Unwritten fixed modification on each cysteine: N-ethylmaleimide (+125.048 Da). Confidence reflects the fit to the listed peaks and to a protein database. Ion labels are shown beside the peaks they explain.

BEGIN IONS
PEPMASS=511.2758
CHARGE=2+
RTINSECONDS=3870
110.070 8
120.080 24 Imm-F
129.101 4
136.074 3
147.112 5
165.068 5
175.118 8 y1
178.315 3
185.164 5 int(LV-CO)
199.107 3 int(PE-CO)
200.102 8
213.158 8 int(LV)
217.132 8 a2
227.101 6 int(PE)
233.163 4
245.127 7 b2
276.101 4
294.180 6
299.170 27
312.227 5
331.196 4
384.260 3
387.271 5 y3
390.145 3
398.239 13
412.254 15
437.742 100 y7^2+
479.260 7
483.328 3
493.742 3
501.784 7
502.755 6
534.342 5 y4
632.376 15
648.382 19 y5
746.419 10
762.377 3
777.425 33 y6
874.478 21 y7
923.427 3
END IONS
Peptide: FPENFLVR
Confidence: secure, 99%
Mods: none | Molecular formula: C49H72N12O12 | Monoisotopic mass: 1020.5393 Da | Intensity explained: 58% | Measured neutral mass: 1020.537 Da | Order taken from the database: L6-V7

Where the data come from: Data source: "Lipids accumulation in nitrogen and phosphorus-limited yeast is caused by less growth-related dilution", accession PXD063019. The study covers Yarrowia lipolytica and Rhodotorula toruloides. Recorded for this sample: strain: IFO0880; material: cells; method: label-free data-dependent acquisition, Orbitrap Fusion Lumos. Digestion: trypsin. MS/MS fragmentation: HCD.